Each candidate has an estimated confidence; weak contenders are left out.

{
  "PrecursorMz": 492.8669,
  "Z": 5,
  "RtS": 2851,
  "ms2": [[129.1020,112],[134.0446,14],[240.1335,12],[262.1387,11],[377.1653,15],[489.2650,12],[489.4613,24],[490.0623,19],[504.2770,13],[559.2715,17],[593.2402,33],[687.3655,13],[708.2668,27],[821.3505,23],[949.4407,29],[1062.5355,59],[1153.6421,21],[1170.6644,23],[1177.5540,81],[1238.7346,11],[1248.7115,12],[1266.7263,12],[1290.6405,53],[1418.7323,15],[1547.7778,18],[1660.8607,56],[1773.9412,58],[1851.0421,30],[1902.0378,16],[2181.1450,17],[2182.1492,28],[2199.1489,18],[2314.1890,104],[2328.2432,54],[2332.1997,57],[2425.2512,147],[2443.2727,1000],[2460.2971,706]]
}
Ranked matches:
1) KEETAKLIEKLDIKLDSEDKD: high
Mods: none
Formula: C106H182N26O40
Theoretical neutral mass: 2459.3007 Da
Intensity explained: 53%
Bonds covered: 16 of 20
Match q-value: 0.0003
Precursor neutral mass: 2459.298 Da
Assigned peaks: 134.0446 [y1], 240.1335 [b2-H2O], 262.1387 [y2], 377.1653 [y3], 489.2650 [prec-H2O^5], 489.4613 [prec-NH3^5], 559.2715 [b5], 593.2402 [y5], 687.3655 [b6], 708.2668 [y6], 821.3505 [y7], 949.4407 [y8], 1062.5355 [y9], 1153.6421 [b10-NH3], 1170.6644 [b10], 1177.5540 [y10], 1266.7263 [b11-NH3], 1290.6405 [y11], 1418.7323 [y12], 1547.7778 [y13], 1660.8607 [y14], 1773.9412 [y15], 1851.0421 [b16-NH3], 1902.0378 [y16], 2181.1450 [b19-H2O], 2182.1492 [b19-NH3], 2314.1890 [y20-H2O], 2332.1997 [y20], 2460.2971 [prec]

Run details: In terms of species, the sample is from Bos taurus. Cell lysis, BoLA-I depletion then BoLA-DR immunoaffinity capture (ILA-21), acid elution, RP-HPLC fractionation with odd/even pooling; nanoLC-MS/MS on PepMap C18, HCD top20 on Orbitrap Fusion Lumos or Q Exactive HF-X. Protease digestion: not performed.